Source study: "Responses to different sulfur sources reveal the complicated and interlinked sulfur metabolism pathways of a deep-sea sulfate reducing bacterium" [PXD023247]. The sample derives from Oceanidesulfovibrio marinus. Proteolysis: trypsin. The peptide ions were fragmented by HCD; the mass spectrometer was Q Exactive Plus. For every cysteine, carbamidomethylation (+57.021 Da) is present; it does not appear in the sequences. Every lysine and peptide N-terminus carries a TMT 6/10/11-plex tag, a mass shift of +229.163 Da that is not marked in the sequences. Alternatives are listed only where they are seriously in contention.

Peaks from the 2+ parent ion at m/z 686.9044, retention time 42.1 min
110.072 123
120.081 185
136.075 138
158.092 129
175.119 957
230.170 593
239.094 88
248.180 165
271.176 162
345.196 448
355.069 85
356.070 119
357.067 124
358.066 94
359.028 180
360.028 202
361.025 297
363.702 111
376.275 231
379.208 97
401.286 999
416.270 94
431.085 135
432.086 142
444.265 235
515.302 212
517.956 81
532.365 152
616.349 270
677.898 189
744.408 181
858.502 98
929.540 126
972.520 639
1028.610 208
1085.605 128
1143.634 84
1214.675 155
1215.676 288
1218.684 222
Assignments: 175.12: y1 | 401.29: y3 | 858.50: y7 | 929.54: y8 | 1028.61: y9 | 345.20: b1 | 444.27: b2 | 515.30: b3 | 616.35: b4 | 744.41: b5 | 972.52: b7 | 1085.61: b8 | 158.09: y1-NH3 | 271.18: y2-NH3 | 416.27: a2 | 677.90: parent-H2O++ | 230.17: whole tag
Top hit: DVATQLDLLR
ID confidence: 0.99
Modifications: only the fixed ones | Precursor error: +1.3 ppm | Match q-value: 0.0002 | Protein match: Prepilin-type N-terminal cleavage/methylation domain-containing protein (DQK91_00665, A0A6P1ZKK0) | Precursor neutral mass: 1371.794 Da | Stretches of unproven order: L6-D7